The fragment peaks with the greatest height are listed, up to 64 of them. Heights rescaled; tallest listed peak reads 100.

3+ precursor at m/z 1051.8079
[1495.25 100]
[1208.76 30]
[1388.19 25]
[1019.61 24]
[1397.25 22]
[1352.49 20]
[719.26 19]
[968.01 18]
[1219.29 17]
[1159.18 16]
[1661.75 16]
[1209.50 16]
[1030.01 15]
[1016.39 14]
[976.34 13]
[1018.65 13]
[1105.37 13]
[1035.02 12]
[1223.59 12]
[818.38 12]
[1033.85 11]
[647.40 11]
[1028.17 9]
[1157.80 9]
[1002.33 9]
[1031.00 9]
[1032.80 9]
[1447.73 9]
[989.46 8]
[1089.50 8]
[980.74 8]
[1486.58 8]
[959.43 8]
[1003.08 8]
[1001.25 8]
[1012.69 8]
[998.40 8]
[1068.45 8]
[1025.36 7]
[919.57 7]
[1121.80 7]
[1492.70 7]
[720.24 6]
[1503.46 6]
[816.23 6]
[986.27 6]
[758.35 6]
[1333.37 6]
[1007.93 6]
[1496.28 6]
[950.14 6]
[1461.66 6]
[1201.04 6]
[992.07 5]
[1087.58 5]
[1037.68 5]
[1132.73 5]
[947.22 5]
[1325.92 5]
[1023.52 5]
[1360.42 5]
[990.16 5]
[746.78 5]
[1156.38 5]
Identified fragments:
y7: 719.26
y8 +V: 818.38
y9 +T: 919.57
y10 +G: 976.34
y11 +E: 1105.37
y15: 1492.70
y15++: 746.78
y19++: 968.01
y20++ +E: 1032.80
y22++ +EA: 1132.73
b11: 1219.29
b12 +N: 1333.37
b13 +Q: 1461.66
b18++: 989.46
b20++ +AE: 1089.50
b25++: 1325.92
b27++ +AA: 1397.25
b28++ +T: 1447.73
y11-H2O: 1087.58
y20-H2O++: 1023.52
y24-H2O++: 1223.59
b9-H2O: 1001.25
b9-NH3: 1002.33
b26-H2O++: 1352.49
b27-H2O++: 1388.19
b29-H2O++: 1495.25
y7 isotope: 720.24
Candidates, best first:
1. EVSENMEAEAENQAESQTAEGTVESAATIK (prob. 90%)
Modifications: none; Formula: C126H205N35O57S; Explained intensity: 52%; Bond coverage: 15 of 29; Protein: Nuclear autoantigenic sperm protein (Nasp, Q99MD9); Species: Mus musculus

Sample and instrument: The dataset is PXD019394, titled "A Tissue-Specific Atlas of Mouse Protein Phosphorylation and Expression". Sample from Mus musculus. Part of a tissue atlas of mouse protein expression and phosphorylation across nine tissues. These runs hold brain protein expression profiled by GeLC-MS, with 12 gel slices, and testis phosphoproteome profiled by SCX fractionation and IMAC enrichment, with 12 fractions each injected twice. The sample: run type: fraction series; material: testis; extract: phosphopeptides, SCX-IMAC enrichment; fraction: 6. Digestion: trypsin. The mass spectrometer used was LTQ Orbitrap, with CID as the fragmentation method. Fragments were measured at unit resolution, so match them within 0.5 m/z.